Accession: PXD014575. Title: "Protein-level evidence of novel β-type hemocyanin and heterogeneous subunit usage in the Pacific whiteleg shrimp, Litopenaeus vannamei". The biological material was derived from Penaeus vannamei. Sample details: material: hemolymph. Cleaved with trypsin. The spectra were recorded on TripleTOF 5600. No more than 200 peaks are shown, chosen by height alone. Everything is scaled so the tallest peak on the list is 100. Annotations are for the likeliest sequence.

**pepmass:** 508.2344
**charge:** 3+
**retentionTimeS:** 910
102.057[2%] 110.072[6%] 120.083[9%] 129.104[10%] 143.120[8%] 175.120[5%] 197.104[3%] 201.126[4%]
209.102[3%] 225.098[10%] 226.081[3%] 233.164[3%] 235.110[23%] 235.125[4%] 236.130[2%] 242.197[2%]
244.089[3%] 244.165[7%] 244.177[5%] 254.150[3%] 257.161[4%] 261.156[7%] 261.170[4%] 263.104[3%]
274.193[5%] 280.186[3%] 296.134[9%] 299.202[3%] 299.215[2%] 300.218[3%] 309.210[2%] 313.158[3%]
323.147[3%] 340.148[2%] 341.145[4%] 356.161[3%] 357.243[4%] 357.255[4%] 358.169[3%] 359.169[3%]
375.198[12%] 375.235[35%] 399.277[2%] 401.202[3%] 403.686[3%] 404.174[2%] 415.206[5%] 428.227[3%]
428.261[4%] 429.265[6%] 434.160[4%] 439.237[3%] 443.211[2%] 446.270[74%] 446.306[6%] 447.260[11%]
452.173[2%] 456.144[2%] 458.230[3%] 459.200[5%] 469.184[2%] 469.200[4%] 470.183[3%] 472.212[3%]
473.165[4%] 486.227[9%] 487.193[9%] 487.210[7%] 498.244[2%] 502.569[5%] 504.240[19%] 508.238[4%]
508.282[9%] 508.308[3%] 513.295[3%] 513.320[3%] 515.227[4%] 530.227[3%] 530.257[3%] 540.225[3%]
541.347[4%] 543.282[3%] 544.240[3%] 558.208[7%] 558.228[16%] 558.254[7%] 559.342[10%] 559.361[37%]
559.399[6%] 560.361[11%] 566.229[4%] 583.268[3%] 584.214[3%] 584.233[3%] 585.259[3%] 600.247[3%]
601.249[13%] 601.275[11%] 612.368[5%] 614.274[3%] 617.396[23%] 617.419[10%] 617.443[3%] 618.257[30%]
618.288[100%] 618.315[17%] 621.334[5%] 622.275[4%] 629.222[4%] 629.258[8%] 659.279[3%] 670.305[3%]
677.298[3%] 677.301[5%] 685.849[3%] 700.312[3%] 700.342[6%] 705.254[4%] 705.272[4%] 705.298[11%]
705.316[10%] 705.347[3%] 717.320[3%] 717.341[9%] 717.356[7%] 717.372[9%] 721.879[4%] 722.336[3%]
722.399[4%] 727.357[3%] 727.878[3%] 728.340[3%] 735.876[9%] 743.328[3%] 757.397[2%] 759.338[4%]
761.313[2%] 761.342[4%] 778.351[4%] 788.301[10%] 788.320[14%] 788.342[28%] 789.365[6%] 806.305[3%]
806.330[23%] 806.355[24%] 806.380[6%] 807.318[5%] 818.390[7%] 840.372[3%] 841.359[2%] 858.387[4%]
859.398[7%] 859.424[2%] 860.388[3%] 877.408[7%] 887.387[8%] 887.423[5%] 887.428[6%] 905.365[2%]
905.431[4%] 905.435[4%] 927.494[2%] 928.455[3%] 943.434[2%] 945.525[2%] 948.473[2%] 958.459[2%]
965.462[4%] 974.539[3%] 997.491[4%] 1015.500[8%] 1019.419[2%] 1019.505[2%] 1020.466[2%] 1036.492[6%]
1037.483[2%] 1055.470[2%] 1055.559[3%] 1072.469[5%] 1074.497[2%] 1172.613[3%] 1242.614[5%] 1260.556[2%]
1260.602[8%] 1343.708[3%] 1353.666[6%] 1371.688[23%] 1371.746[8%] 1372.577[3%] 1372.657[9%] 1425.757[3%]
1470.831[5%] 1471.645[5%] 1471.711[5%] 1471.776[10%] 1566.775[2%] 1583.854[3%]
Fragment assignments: [(261.156, "y2"), (375.198, "y3"), (504.240, "y4"), (618.288, "y5"), (717.356, "y6"), (818.390, "y7"), (965.462, "y8"), (1036.492, "y9"), (1260.602, "y11"), (263.104, "b2"), (487.193, "b4"), (558.228, "b5"), (705.298, "b6"), (806.355, "b7"), (905.431, "b8"), (358.169, "y3-NH3"), (486.227, "y4-H2O"), (487.210, "y4-NH3"), (601.249, "y5-NH3"), (700.312, "y6-NH3"), (469.184, "b4-H2O"), (540.225, "b5-H2O"), (788.342, "b7-H2O"), (887.387, "b8-H2O"), (566.229, "b10-NH3++"), (235.110, "a2"), (459.200, "a4"), (677.301, "a6"), (778.351, "a7"), (502.569, "parent-NH3+++"), (508.238, "parent+++"), (296.134, "SHA internal"), (110.072, "H immonium"), (120.083, "F immonium")]
Top candidate: DFSHAFTVNENNK (prob. 99%)
Modifications: none
Elemental formula: C66H95N19O23
Error: -2.3 ppm
Cleavages seen: 9 of 12
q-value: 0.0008
Neutral mass: 1521.681 Da